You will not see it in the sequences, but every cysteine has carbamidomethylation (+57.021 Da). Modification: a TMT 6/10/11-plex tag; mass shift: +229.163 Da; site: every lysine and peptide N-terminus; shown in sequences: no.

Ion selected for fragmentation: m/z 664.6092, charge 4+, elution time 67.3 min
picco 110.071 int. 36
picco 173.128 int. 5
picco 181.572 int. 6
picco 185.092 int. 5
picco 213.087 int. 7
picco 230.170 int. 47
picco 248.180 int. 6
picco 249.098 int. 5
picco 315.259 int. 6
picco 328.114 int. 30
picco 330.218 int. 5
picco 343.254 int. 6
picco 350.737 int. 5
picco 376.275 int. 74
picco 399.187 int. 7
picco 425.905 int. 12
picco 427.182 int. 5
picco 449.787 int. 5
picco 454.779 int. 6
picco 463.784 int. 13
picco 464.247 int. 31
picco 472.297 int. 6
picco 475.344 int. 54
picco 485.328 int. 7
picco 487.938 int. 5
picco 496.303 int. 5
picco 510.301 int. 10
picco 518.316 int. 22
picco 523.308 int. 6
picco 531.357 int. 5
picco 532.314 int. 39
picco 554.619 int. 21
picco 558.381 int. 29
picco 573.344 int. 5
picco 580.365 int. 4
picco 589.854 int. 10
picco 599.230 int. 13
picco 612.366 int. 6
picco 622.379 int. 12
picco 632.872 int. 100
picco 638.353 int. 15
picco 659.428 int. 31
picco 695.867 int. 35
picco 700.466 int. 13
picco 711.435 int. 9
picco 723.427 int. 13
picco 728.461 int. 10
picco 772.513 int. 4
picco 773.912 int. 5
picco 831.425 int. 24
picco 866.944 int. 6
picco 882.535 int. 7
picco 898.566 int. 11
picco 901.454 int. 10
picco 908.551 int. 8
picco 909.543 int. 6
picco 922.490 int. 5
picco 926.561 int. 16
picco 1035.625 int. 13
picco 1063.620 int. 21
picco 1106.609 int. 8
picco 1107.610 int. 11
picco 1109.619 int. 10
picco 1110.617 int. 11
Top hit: GRVSVPTHPDDVGDASLTM(+15.99)VK (confident)
Formula: C108[13C]8H193N29[15N]2O37S
Explained intensity: 71%
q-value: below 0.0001
Protein: Versican core protein (Vcan, Q62059)
Measured neutral mass: 2654.408 Da
Order not fixed by the main ion series: G1-V5, P6-T7, P9-D10, V12-G13, S16-L17
Fragment matches: {"imm(H)": 110.071, "internal PD-CO": 185.092, "internal PD": 213.087, "tag ion": 230.170, "internal PDD": 328.114, "y1": 376.275, "b10(3+)": 425.905, "internal PDDV": 427.182, "b7-H2O(2+)": 454.779, "b7(2+)": 463.784, "b11(3+)": 464.247, "y2": 475.344, "b8-H2O(2+)": 523.308, "b8(2+)": 532.314, "b14(3+)": 554.619, "y3-CH4SO": 558.381, "internal PDDVGD": 599.230, "b4-NH3": 612.366, "y3": 622.379, "b10(2+)": 638.353, "y4-CH4SO": 659.428, "b11(2+)": 695.867, "a5": 700.466, "b5-NH3": 711.435, "y4": 723.427, "b5": 728.461, "y5-CH4SO": 772.513, "b13(2+)": 773.912, "b14(2+)": 831.425, "b15(2+)": 866.944, "a7": 898.566, "b16-H2O(2+)": 901.454, "b7-H2O": 908.551, "b7-NH3": 909.543, "b7": 926.561, "a8": 1035.625, "b8": 1063.620}

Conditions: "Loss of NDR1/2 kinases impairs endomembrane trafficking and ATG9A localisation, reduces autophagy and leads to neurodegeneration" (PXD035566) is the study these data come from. The sample was obtained from Mus musculus. Experimental condition: strain: C57BL/6J background; material: hippocampus; time: postnatal day 20; extract: total proteome (phospho-enrichment flow-through), high-pH reversed-phase fraction; tmt mix: 5 control and 5 Ndr1/2 double knockout hippocampi; fraction: high-pH fraction 4. The enzyme used for digestion was trypsin. Instrument and fragmentation method: Orbitrap Eclipse, HCD.